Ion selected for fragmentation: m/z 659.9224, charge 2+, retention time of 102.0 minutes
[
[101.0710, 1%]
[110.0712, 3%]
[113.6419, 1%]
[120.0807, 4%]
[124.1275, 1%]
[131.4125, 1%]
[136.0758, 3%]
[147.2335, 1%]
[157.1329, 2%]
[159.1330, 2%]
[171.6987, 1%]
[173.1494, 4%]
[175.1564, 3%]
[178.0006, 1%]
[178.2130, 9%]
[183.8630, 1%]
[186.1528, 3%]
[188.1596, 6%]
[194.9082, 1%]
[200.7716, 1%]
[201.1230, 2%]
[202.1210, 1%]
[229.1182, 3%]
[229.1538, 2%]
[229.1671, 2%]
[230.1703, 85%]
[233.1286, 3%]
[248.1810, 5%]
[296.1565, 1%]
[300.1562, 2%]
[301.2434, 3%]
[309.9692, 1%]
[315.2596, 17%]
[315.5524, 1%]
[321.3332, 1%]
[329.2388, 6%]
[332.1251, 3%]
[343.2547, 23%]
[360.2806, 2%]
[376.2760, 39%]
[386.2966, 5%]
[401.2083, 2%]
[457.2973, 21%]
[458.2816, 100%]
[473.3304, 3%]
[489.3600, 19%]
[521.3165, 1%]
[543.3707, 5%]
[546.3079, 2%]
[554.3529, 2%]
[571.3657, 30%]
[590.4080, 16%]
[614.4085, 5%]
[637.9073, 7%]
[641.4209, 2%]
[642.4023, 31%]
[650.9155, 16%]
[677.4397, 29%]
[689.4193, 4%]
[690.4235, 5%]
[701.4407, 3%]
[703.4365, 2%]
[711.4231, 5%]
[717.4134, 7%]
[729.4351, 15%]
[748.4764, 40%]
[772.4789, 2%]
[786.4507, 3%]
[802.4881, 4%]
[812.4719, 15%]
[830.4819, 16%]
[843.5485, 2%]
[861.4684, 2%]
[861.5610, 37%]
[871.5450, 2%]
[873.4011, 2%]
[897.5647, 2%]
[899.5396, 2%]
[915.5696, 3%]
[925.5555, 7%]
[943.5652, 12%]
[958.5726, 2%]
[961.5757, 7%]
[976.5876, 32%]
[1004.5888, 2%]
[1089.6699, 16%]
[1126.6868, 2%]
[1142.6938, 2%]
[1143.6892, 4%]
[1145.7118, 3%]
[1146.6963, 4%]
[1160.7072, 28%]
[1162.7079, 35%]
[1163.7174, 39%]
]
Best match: [TMT6plex]-LDIASTLK[TMT6plex]
Probability: 0.99
Precursor error: +2.2 ppm | Intensity explained: 67% | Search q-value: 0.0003 | From protein: Vitellogenin domain-containing protein (APOB, A0ABI7X5H2) | Position in protein: 3529-3536 | Species: Felis catus | Order taken from the database: none
Fragment ions: internal-DI-CO 201.1230 | internal-DI 229.1182 | whole tag 230.1703 | internal-DIA 300.1562 | a(1) 315.2596 | b(1) 343.2547 | y(1) 376.2760 | b(2) 458.2816 | y(2) 489.3600 | a(3) 543.3707 | b(3) 571.3657 | y(3) 590.4080 | a(4) 614.4085 | b(4) 642.4023 | p-H2O^2 650.9155 | y(4) 677.4397 | a(5) 701.4407 | b(5)-H2O 711.4231 | b(5) 729.4351 | y(5) 748.4764 | a(6) 802.4881 | b(6)-H2O 812.4719 | b(6) 830.4819 | y(6)-H2O 843.5485 | y(6) 861.5610 | a(7) 915.5696 | b(7)-H2O 925.5555 | b(7) 943.5652 | y(7)-H2O 958.5726 | y(7) 976.5876

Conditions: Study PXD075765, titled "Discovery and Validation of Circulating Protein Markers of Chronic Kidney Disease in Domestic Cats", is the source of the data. The sample was sourced from Felis catus. The digesting enzyme was trypsin. Acquired on Orbitrap Fusion Lumos.